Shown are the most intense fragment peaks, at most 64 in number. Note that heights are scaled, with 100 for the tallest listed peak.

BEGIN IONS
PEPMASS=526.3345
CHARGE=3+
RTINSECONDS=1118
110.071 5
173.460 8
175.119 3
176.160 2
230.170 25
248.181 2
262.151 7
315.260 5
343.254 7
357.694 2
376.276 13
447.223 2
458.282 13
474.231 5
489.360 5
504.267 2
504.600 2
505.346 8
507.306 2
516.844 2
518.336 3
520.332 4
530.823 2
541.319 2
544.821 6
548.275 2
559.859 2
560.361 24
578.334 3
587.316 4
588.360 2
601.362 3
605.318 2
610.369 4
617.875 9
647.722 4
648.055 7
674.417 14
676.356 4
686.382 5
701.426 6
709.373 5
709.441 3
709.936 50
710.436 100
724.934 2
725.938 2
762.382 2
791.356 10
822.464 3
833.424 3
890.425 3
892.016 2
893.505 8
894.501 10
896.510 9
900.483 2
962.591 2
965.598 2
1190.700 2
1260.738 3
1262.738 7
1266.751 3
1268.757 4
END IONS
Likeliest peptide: (+229.16)-LDSGK(+229.16)ELK(+229.16)
Posterior probability: 0.95
Formula: C62[13C]12H128N13[15N]3O20
Theoretical neutral mass: 1575.9804 Da
Mass error: +0.8 ppm
Matched intensity: 25%
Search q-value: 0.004
Peak labels:
  230.170 tag ion
  315.260 a1
  343.254 b1
  376.276 y1
  458.282 b2
  489.360 y2
  516.844 y5++
  520.332 prec-H2O+++
  544.821 b6++
  560.361 y6++
  601.362 b7++
  617.875 y7++

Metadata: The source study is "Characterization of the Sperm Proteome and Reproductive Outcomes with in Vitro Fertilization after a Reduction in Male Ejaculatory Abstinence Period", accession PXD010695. Sample source (organism): Homo sapiens. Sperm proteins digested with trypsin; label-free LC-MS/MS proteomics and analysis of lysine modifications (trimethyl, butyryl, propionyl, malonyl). Sample conditions: material: sperm from semen; clinical group: normal. The protein sample was treated with trypsin for digestion. Acquired on Orbitrap Fusion with HCD.